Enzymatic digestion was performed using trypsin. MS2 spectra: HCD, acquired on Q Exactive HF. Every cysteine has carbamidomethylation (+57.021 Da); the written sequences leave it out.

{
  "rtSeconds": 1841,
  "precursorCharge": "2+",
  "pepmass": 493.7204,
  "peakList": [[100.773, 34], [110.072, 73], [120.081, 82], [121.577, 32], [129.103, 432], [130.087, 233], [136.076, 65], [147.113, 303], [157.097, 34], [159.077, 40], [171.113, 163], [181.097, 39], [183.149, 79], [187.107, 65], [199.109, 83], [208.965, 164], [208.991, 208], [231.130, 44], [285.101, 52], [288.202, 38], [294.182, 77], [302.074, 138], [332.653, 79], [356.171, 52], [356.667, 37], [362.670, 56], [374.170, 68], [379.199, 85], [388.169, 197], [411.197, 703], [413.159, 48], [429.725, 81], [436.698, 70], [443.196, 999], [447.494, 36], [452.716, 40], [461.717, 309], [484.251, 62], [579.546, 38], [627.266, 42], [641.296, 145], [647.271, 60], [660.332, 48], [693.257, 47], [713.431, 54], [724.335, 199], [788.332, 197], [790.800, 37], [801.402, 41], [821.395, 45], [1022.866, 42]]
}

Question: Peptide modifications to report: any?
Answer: Yes - oxidation on M3 and oxidation on M4.

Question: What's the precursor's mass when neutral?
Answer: A neutral mass of 985.426 Da follows from (m/z − 1.00728) × 2.

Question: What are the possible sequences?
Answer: TPM(ox)M(ox)EAFK
Probability: 99%
Other contenders: none close

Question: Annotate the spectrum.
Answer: 120.081 F immonium, 129.103 y1-H2O+, 130.087 y1-NH3+, 147.113 y1+, 171.113 a2+, 181.097 b2-H2O+, 199.109 b2+, 294.182 y2+, 411.197 y7-CH4SO++, 443.196 y7++, 641.296 y5+, 693.257 b6+, 724.335 y6-CH4SO+, 788.332 y6+

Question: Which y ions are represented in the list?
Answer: y1, y2, y5, y6 and y7.

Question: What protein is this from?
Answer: Cell division protein FtsZ (ftsZ, A0A3Q8C9U5, Liquorilactobacillus hordei), residues 178 to 185.

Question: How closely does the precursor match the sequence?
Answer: m/z calculated: 493.7197. Resulting error: +1.4 ppm.

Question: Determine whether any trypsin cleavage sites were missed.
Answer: None present.